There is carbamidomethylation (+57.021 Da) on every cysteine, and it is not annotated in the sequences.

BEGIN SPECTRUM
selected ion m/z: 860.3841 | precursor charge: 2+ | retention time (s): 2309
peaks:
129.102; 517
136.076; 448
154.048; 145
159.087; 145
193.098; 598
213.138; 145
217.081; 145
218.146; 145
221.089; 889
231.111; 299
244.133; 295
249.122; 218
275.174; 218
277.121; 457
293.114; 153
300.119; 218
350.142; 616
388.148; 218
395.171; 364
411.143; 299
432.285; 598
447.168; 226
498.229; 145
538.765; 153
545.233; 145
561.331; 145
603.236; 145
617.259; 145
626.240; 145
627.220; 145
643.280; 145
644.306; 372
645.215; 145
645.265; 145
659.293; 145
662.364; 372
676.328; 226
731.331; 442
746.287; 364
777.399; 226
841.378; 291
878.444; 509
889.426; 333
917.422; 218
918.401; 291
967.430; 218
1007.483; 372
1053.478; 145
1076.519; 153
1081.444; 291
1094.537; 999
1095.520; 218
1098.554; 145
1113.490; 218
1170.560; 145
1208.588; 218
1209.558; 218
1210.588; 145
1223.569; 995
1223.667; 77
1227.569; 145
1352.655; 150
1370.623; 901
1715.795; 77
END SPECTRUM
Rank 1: GYEFESETDTETIAK
Probability: 99%
Also possible: nothing close
Modifications: none
Chemical formula: C74H110N16O31
Precursor mass error: +0.8 ppm
Matched intensity: 47%
Backbone bonds with an ion: 11 of 14
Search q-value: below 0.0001
Order not fixed by the main ion series: G1-Y2, T12-I13, A14-K15
Fragment matches: 218.146 y2+ | 432.285 y4+ | 561.331 y5+ | 662.364 y6+ | 777.399 y7+ | 878.444 y8+ | 1007.483 y9+ | 1094.537 y10+ | 1223.569 y11+ | 1370.623 y12+ | 221.089 b2+ | 626.240 b5+ | 129.102 y1-H2O+ | 1076.519 y10-H2O+ | 538.765 y10-H2O++ | 193.098 a2+ | 217.081 int. ES | 293.114 int. YE | 447.168 int. ESET | 136.076 Y immonium

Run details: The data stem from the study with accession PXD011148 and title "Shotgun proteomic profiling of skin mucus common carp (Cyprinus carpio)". Sample source (organism): Cyprinus carpio. The sample: material: skin mucus; treatment: Ichthyophthirius multifiliis exposure by cohabitation; time: 1 day post-exposure; group: exposed 1 day. Proteolysis: trypsin. Instrument | TripleTOF 5600.